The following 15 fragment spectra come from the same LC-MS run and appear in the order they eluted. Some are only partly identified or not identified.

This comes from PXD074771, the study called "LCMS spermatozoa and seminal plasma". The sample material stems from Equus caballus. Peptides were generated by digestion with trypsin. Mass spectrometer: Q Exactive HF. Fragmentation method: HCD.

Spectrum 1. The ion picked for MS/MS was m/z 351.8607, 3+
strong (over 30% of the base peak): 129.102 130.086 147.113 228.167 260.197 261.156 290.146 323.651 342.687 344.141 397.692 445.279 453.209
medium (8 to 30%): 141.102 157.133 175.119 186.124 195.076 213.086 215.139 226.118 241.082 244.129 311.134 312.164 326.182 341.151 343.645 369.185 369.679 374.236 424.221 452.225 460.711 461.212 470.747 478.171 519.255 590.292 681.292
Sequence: IK[Carbamidomethyl]EGGHDIK (0.20); alternatively IKEGGH[Carbamidomethyl]DIK (0.10); alternatively something else (0.70)
The doubt is over which residue is modified.
Fragment matches (best match): 129.10: y1-H2O+, 130.09: y1-NH3+, 141.10: b2-H2O++, 147.11: y1+, 260.20: y2+, 369.19: y7-H2O++, 369.68: y7-NH3++, 397.69: b7++, 470.75: y8++

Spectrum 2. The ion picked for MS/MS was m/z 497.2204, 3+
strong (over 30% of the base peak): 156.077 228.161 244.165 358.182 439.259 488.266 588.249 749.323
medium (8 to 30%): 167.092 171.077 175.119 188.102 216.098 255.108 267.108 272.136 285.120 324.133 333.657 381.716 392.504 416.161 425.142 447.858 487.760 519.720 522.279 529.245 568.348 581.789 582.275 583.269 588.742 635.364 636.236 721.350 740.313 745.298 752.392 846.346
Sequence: NTVHDQEHIMEH (0.99)
PTMs: none | Molecular formula: C61H92N20O22S | Explained intensity: 24%
Fragment matches: 156.08: y1+, 188.10: a2+, 216.10: b2+, 267.11: y2-H2O+, 285.12: y2+, 333.66: y5++, 392.50: y9+++, 416.16: y3+, 519.72: y8++, 529.25: y4+, 588.25: y9++

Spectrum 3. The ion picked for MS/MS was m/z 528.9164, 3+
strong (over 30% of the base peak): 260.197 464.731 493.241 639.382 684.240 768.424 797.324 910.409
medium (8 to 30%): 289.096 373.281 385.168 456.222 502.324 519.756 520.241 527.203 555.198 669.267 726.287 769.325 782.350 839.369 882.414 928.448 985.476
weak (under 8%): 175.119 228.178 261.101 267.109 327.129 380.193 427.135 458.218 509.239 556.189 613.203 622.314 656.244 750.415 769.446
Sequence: GDQQQIVNDHSSTR (0.40); alternatively GEHPSGARGTSC[Carbamidomethyl]AAAR (0.05); alternatively something else (0.55)
More than one sequence is compatible with the scan.
Fragment matches (best match): 175.12: y1+, 458.22: y8++

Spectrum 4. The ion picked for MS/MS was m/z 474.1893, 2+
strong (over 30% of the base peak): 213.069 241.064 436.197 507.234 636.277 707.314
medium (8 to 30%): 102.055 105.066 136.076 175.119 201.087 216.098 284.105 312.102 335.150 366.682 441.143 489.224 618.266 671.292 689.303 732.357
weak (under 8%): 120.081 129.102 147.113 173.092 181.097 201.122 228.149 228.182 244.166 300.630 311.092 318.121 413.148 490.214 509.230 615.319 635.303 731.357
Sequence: C[Pyro-carbamidomethyl]PAEATC[Carbamidomethyl]R (0.75); alternatively something else (0.25)
Fragment matches: 102.06: imm E, 173.09: int(AT), 175.12: y1+, 201.09: int(AE), 213.07: a2+, 241.06: b2+, 284.11: a3+, 312.10: b3+, 318.12: y2-NH3+, 335.15: y2+, 413.15: a4+, 436.20: y3+, 441.14: b4+, 489.22: y4-H2O+, 507.23: y4+, 618.27: y5-H2O+, 636.28: y5+, 689.30: y6-H2O+, 707.31: y6+

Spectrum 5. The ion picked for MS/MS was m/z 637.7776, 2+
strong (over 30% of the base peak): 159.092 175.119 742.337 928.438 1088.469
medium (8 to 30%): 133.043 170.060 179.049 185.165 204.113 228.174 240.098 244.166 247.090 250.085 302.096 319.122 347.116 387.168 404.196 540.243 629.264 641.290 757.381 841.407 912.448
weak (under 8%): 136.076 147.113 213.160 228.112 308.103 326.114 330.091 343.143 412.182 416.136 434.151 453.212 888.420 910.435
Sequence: WC[Carbamidomethyl]SVTTSYDR (0.99)
PTMs: carbamidomethylation on C2 | Molecular formula: C54H79N15O19S | Explained intensity: 65% | From protein: Fibronectin type-II domain-containing protein (A0A3Q2I719) | Taxon: Equus caballus
Fragment matches: 133.04: imm C(cam), 136.08: imm Y, 159.09: imm W, 175.12: y1+, 319.12: a2+, 347.12: b2+, 416.14: b3-H2O+, 434.15: b3+, 453.21: y3+, 540.24: y4+, 629.26: prec-NH3++, 641.29: y5+, 742.34: y6+, 841.41: y7+, 910.44: y8-H2O+, 928.44: y8+, 1088.47: y9+

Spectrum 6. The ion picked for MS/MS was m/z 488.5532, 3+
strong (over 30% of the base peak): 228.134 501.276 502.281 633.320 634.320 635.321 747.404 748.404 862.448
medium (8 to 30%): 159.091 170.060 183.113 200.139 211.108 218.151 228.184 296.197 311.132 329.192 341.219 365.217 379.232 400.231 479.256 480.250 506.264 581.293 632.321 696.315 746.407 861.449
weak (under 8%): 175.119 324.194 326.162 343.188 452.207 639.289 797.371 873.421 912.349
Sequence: WRYC[Carbamidomethyl]TDTDFAK picked at isotope +1 (0.90)
PTMs: carbamidomethylation on C4 | Molecular formula: C65H91N17O20S | Explained intensity: 16%
Fragment matches: 159.09: imm W, 183.11: y3++, 200.14: y2-H2O+, 218.15: y2+, 326.16: b2-NH3+, 343.19: b2+, 365.22: y3+, 480.25: y4+, 581.29: y5+, 696.32: y6+, 797.37: y7+

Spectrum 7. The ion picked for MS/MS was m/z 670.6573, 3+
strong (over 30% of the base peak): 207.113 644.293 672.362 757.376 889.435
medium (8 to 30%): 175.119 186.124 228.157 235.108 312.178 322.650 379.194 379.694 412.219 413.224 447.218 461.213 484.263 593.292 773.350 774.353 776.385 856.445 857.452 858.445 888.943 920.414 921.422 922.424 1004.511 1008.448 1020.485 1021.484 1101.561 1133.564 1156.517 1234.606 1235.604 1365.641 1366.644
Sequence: AYPEK[Carbamidomethyl]MTEFVLC[Carbamidomethyl]ATHR (0.55); alternatively AYPEKMTE[Carbamidomethyl]FVLC[Carbamidomethyl]ATHR (0.05); alternatively AYPE[Carbamidomethyl]KMTEFVLC[Carbamidomethyl]ATHR (0.05); alternatively AYPEKM[Carbamidomethyl]TEFVLC[Carbamidomethyl]ATHR (0.05); alternatively something else (0.30)
The doubt is over which residue is modified.
Fragment matches (best match): 175.12: y1+, 235.11: b2+, 312.18: y2+, 322.65: y5++, 379.19: y6++, 412.22: int(PEK[Carbamidomethyl]), 413.22: y3+, 484.26: y4+, 644.29: y5+, 757.38: y6+, 773.35: int(PEK[Carbamidomethyl]MTE), 856.45: y7+

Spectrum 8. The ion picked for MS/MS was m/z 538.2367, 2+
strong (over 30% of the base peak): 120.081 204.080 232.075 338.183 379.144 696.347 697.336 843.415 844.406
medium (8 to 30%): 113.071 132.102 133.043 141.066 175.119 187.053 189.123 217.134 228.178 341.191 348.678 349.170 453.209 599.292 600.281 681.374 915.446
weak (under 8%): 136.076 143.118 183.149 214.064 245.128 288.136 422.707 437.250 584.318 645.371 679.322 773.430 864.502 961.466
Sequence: C[Carbamidomethyl]AFPFN[Deamidated]YR (0.99)
PTMs: carbamidomethylation on C1 and deamidation on N6 | Molecular formula: C50H66N12O13S | Explained intensity: 66% | From protein: Fibronectin type-II domain-containing protein (A0A3Q2I719) | Taxon: Equus caballus
Fragment matches: 120.08: imm F, 133.04: a1+, 136.08: imm Y, 175.12: y1+, 204.08: a2+, 214.06: b2-H2O+, 217.13: int(FP-CO), 232.08: b2+, 245.13: int(FP), 338.18: y2+, 349.17: y5++, 379.14: b3+, 422.71: y6++, 453.21: y3+, 600.28: y4+, 697.34: y5+, 844.41: y6+, 915.45: y7+

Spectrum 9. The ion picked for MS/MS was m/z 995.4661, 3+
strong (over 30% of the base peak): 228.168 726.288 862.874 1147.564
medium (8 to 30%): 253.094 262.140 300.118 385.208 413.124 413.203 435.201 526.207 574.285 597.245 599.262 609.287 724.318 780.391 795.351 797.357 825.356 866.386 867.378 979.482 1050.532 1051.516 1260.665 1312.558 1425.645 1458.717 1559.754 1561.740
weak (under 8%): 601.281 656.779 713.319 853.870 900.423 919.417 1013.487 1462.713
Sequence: [Formyl]-SHC[Carbamidomethyl]IAEVKEDDLPSDLPALAADFAEDK (0.80); alternatively S[Formyl]HC[Carbamidomethyl]IAEVKEDDLPSDLPALAADFAEDK (0.05)
The doubt is over which residue is modified.
From protein: Albumin (ALB, P35747) | Taxon: Equus caballus
Fragment matches (best match): 228.17: int(VK), 253.09: b2+, 262.14: y2+, 300.12: int(PSD), 413.12: b3+, 413.20: int(DLPS), 526.21: b4+, 574.29: y11++, 597.25: b5+, 599.26: b10++, 609.29: y5+, 656.78: b11++, 713.32: b12++, 724.32: y6+, 726.29: b6+, 780.39: y15++, 795.35: y7+, 797.36: a7+, 825.36: b7+, 853.87: b15-H2O++, 862.87: b15++, 866.39: y8+, 919.42: b16++, 979.48: y9+, 1147.56: y11+, 1312.56: b11+, 1425.65: b12+, 1462.71: y14+, 1559.75: y15+

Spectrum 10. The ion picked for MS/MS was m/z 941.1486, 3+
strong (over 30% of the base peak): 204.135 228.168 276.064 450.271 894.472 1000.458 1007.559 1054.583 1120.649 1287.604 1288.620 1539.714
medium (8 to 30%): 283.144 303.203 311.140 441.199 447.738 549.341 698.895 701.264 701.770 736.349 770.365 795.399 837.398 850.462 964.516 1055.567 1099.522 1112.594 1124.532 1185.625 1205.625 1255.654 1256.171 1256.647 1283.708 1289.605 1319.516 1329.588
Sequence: YFTWDPSRFPQPLTMLEHLASKR picked at isotope +1 (0.60); alternatively something else (0.40)
Fragment matches: 283.14: a2+, 311.14: b2+, 1054.58: y18++, 1185.63: y10+, 1255.65: y21++

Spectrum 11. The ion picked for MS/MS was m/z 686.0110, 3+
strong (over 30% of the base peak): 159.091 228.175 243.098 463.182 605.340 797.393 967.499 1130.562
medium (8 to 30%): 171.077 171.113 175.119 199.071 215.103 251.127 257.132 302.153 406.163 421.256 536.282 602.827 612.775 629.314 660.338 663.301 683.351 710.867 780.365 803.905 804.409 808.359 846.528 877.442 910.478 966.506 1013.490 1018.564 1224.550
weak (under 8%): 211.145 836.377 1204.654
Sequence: GLMFWTDWGDLKPGIYR picked at isotope +1 (0.99)
PTMs: none | Molecular formula: C98H139N23O24S | Explained intensity: 28% | From protein: Sortilin-related receptor (SORL1, A0A3Q2H916) | Taxon: Equus caballus
Fragment matches: 159.09: imm W, 171.11: b2+, 175.12: y1+, 302.15: b3+, 602.83: y10++, 605.34: y5+, 660.34: y11++, 710.87: y12++, 803.91: y13++, 804.41: y13++ M+1, 846.53: y7+, 877.44: y14++, 1018.56: y9+, 1204.65: y10+

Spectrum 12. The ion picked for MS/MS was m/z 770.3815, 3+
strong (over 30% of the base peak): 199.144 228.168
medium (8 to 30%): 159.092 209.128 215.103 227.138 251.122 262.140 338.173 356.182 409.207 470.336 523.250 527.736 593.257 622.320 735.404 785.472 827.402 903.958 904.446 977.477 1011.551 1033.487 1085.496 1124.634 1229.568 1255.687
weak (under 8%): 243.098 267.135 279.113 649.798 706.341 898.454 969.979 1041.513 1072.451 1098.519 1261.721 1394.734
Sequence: [Delta:H(2)C(2)]-ISEFGNNEHMILYLVNFDK (0.75); alternatively something else (0.25)
Fragment matches: 199.14: a2+, 209.13: b2-H2O+, 227.14: b2+, 262.14: y2+, 338.17: b3-H2O+, 356.18: b3+, 409.21: y3+, 523.25: y4+, 527.74: b9++, 593.26: b10++, 622.32: y5+, 649.80: b11++, 706.34: b12++, 735.40: y6+, 898.45: y7+, 903.96: y15++, 977.48: y16++, 1011.55: y8+, 1033.49: y17-NH3++, 1085.50: y18++, 1124.63: y9+, 1255.69: y10+

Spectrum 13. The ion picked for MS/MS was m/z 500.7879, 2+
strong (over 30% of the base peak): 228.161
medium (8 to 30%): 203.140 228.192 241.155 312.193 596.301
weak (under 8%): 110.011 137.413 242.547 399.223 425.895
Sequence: [Formyl]-LVASSQLALA (0.40); alternatively something else (0.60)
Fragment matches: 203.14: y2+, 241.16: b2+, 312.19: b3+, 399.22: b4+, 596.30: b6-H2O+

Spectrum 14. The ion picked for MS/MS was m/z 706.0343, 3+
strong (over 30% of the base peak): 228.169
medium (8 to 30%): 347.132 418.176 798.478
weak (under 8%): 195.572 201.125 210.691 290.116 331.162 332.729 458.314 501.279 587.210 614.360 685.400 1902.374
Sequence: [Formyl]-GFGGAMTDAAALNILALSPAAR (0.40); alternatively something else (0.60)
Fragment matches: 290.12: b3+, 347.13: b4+, 418.18: b5+, 501.28: y5+, 614.36: y6+, 685.40: y7+, 798.48: y8+

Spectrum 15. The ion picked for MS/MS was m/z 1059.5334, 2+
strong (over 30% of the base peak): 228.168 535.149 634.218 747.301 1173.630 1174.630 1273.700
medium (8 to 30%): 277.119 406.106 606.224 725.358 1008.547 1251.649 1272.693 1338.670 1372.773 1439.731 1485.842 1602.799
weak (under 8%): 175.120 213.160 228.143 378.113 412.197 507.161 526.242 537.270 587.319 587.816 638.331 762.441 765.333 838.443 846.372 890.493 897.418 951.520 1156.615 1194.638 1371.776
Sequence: C[Pyro-carbamidomethyl]DFEVLVVPWQNTSSLLK (0.40); alternatively something else (0.60)
Fragment matches: 213.16: int(VL), 277.12: int(FE), 378.11: a3+, 406.11: b3+, 412.20: int(PWQ), 526.24: int(PWQN), 535.15: b4+, 587.32: y10++, 606.22: a5+, 634.22: b5+, 747.30: b6+, 762.44: y7+, 846.37: b7+, 890.49: y8+, 1173.63: y10+, 1174.63: y10+ M+1, 1272.69: y11+, 1371.78: y12+